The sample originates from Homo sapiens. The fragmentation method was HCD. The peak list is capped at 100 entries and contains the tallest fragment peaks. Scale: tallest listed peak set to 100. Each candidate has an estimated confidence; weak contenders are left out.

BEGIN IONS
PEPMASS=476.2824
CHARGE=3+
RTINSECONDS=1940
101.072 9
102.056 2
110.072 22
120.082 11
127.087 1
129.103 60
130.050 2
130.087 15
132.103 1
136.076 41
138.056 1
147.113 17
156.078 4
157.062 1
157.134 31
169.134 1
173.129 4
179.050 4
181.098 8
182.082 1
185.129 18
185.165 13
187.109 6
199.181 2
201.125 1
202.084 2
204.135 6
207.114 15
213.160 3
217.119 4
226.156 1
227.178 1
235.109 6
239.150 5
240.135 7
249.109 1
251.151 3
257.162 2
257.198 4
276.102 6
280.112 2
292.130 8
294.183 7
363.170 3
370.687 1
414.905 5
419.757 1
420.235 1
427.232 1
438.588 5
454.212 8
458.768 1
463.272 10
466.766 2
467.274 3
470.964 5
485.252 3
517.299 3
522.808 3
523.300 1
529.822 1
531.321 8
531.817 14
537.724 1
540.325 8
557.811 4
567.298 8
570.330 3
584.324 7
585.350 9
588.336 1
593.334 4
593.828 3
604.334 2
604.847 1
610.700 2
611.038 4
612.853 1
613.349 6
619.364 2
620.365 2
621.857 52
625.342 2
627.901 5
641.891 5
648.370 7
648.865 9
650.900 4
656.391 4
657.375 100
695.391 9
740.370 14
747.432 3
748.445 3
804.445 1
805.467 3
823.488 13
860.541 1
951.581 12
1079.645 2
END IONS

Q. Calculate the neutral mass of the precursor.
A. In daltons, 1425.825, from (m/z − 1.00728) × 3.

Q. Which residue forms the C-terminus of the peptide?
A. Lysine (K).

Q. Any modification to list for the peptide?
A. The answer is yes: carbamidomethylation on C9.

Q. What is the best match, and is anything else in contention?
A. IAYQKKKLC[Carbamidomethyl]FK, 0.99

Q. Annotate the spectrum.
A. 147.11: y(1), 294.18: y(2), 454.21: y(3), 567.30: y(4), 695.39: y(5), 823.49: y(6), 951.58: y(7), 1079.65: y(8), 540.33: y(8)²⁺, 621.86: y(9)²⁺, 414.91: y(9)³⁺, 657.38: y(10)²⁺, 438.59: y(10)³⁺, 185.13: b(2), 860.54: b(7), 129.10: y(1)-H2O, 130.09: y(1)-NH3, 531.82: y(8)-NH3²⁺, 613.35: y(9)-NH3²⁺, 648.87: y(10)-NH3²⁺, 157.13: a(2), 207.11: int. AY-CO, 235.11: int. AY, 257.16: int. QK, 257.20: int. KK, 292.13: int. YQ, 363.17: int. AYQ, 101.07: imm. Q, 120.08: imm. F, 136.08: imm. Y